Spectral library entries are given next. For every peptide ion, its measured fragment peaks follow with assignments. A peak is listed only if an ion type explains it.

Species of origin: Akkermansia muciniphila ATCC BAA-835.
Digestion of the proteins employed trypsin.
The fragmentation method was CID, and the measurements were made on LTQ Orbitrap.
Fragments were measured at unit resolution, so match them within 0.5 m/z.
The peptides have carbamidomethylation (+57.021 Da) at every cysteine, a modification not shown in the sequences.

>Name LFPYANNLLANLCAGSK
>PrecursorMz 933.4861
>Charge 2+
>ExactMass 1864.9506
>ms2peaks
592.2 [2.2] <b_5>
593.2 [1.0] <b_5 isotope>
635.3 [2.6] <y_6>
673.2 [2.2] <y_13(2+)>
749.3 [7.5] <y_7>
803.3 [100.0] <y_15(2+) or b_7-17>
820.2 [14.8] <b_7 or y_8>
876.8 [3.4] <y_16(2+)>
1046.3 [9.6] <y_10 or b_9>
1160.6 [2.5] <y_11>
1274.3 [6.5] <y_12>
1275.4 [2.1] <y_12 isotope>
1345.4 [6.1] <y_13>
1346.5 [2.0] <y_13 isotope>
1605.6 [2.8] <y_15>
1606.7 [1.6] <y_15 isotope>
Estimated confidence: 0.99